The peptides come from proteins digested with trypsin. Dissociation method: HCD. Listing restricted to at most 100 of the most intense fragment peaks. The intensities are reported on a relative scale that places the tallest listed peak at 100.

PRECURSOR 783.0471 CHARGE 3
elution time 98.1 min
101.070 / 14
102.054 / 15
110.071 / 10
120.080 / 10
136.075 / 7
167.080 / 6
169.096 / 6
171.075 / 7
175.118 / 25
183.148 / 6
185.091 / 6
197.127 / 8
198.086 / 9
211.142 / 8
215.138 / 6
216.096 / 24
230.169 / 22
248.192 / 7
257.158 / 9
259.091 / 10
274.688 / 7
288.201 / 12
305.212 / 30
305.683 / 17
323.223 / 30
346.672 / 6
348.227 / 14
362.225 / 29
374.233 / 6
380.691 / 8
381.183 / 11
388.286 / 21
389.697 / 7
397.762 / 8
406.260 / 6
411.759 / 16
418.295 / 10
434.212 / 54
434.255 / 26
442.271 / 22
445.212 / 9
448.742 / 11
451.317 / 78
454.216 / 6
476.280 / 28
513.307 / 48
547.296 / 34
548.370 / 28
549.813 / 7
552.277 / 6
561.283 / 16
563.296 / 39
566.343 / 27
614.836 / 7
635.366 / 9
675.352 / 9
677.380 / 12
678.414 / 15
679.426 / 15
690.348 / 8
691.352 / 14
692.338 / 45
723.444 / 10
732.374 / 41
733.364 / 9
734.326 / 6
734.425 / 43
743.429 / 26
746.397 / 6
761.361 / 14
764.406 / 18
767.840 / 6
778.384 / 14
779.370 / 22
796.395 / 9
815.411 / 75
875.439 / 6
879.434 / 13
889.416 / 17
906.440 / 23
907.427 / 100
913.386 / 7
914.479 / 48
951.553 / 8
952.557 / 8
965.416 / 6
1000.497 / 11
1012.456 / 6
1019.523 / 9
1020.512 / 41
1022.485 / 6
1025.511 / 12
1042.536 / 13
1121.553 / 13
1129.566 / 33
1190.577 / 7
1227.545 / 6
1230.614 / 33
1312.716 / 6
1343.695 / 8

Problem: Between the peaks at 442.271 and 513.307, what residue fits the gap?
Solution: Gap of 71.036 observed, consistent with residue mass 71.037 for alanine (A).

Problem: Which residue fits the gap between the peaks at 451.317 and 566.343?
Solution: Between the peaks lies a gap of 115.026, matching aspartate (D), for which the residue mass is 115.027.

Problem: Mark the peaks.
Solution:
451.317,y1
513.307,b2
305.212,cleaved tag
362.225,b4++
476.280,b6++
566.343,y2
442.271,b1
764.406,y4-H3PO4
305.683,b3++
411.759,b5++
102.054,E immonium
723.444,b4
120.080,F immonium
110.071,H immonium
635.366,y3-H3PO4
257.158,b2++
952.557,b6 isotope
951.553,b6
549.813,b7++
1022.485,y6-H3PO4

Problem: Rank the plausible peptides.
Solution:
  [TMTpro]-HAPLVEFEEEES[Phospho]DK[TMTpro] - firm, 99%

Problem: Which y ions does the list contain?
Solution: y1 and y2.

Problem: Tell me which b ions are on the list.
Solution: b1, b2, b3, b4, b5, b6 and b7.

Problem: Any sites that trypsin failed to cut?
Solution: No site was missed.

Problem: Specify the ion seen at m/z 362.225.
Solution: m/z 362.225 is b4++: the first 4 residues (HAPL), charge 2+.